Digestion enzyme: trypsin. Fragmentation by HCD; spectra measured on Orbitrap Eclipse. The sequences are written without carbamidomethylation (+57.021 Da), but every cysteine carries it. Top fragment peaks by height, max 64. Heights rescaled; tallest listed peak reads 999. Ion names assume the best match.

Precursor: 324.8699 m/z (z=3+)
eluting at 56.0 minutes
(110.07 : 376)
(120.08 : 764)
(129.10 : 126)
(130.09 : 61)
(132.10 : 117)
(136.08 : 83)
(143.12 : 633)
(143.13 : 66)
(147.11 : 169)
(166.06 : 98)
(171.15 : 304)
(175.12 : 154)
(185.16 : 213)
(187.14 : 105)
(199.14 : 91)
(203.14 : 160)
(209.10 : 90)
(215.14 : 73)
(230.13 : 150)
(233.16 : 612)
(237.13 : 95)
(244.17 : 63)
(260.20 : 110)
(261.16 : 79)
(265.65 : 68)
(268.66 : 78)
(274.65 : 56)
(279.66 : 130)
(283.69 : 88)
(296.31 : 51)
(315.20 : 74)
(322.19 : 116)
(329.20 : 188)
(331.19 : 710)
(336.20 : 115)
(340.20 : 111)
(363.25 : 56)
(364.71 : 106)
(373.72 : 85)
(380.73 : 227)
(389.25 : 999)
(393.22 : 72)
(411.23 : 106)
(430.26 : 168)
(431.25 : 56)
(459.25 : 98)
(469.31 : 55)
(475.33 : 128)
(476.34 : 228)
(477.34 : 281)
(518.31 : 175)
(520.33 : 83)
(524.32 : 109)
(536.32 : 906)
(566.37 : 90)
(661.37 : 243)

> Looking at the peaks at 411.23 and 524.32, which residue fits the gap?
The separation is 113.09, consistent with leucine or isoleucine (L/I) at residue mass 113.08.

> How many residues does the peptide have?
9 amino acid residues.

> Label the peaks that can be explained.
132.10 y1 +L
203.14 y2 +A
340.20 y3 +H
411.23 y4 +A
524.32 y5 +L
661.37 y6 +H
331.19 y6^2+
380.73 y7^2+ +V
430.26 y8^2+ +V
322.19 y3-H2O
393.22 y4-H2O
185.16 a2
336.20 internal VVH
459.25 internal HLAH
110.07 immonium H

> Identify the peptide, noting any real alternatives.
1) IVVHLAHAL (confidence 99%)

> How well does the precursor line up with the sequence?
m/z (calc) = 324.8712; error = -3.9 ppm.

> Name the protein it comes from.
Acetyl-CoA acetyltransferase, mitochondrial (Acat1, G3I0C8), residues 391 to 399 (shared; other genes: 1).